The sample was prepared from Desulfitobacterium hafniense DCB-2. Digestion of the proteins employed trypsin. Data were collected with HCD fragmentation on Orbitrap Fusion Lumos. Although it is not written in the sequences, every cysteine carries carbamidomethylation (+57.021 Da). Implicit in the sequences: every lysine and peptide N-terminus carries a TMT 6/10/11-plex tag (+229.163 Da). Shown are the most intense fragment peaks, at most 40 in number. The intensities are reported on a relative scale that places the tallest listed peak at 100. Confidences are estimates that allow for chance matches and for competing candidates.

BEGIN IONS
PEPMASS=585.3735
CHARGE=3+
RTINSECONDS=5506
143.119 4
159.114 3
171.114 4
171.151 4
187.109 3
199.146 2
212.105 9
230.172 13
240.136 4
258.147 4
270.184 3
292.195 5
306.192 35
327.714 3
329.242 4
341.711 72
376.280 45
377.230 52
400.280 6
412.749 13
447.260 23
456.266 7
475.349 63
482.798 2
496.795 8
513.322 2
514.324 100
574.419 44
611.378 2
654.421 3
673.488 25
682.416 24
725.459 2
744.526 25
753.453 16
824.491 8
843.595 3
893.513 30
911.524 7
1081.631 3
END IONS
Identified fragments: y(1) at 376.280, y(2) at 475.349, y(3) at 574.419, y(4) at 673.488, y(5) at 744.526, y(6) at 843.595, b(1) at 329.242, b(2) at 400.280, b(3) at 514.324, b(4) at 611.378, b(5) at 682.416, b(6) at 753.453, b(7) at 824.491, b(8) at 911.524, b(10) at 1081.631, b(8)-H2O at 893.513, a(5) at 654.421, a(6) at 725.459, int VA-CO at 143.119, int SV-CO at 159.114, int VA at 171.114, int VV-CO at 171.151, int SV at 187.109, int VV at 199.146, int NP at 212.105, int PAA at 240.136, int ASV at 258.147, int VAV at 270.184, tag ion at 230.172
Candidates:
1. VANPAAASVAVVVK, 99%
Modified residues: only the fixed ones
Chemical formula: C74[13C]8H142N18[15N]2O21
Theoretical neutral mass: 1753.0867 Da
Precursor mass error: +6.8 ppm
Share of listed intensity explained: 68%
Bond coverage: 13 of 13
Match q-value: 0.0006
Species: Desulfitobacterium hafniense
Observed mass: 1753.099 Da